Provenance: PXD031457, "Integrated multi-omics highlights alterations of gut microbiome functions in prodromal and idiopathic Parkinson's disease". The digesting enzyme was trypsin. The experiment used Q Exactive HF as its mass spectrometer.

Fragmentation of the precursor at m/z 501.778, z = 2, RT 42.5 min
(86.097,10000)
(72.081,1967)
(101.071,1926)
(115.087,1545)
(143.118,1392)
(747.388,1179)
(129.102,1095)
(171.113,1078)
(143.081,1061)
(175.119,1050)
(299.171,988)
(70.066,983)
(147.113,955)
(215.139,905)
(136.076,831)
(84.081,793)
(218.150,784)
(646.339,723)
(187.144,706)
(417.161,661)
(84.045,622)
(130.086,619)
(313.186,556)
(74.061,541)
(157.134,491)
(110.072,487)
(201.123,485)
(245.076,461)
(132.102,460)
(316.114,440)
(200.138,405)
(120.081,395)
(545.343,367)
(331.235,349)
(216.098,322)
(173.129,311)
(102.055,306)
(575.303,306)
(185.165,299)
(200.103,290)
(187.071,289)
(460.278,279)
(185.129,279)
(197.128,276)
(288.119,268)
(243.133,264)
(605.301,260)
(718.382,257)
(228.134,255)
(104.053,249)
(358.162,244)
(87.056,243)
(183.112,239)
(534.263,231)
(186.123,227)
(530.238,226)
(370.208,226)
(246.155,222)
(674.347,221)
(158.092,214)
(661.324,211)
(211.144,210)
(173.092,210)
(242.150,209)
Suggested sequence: AALTADEIAK, 65%; AAITADEIAK, 35%
Precursor neutral mass: 1001.541 Da
Peaks accounted for, taking the likeliest candidate:
Imm-L/I 86.097
a2 115.087
y7 747.388
y1-H2O 129.102
b2 143.081
y1 147.113
LT internal 215.139
Imm-K-NH3 84.081
y2 218.150
y6 646.339
LT-CO internal 187.144
TADE internal 417.161
Imm-E-H2O 84.045
y1-NH3 130.086
Imm-T 74.061
AL-CO internal 157.134
y2-NH3 201.123
DE internal 245.076
ADE internal 316.114
y2-H2O 200.138
y3 331.235
Imm-E 102.055
y5 575.303
AD internal 187.071
y4 460.278
AL internal 185.129
LT-H2O internal 197.128
TAD internal 288.119
EI internal 243.133
DEI internal 358.162
TA internal 173.092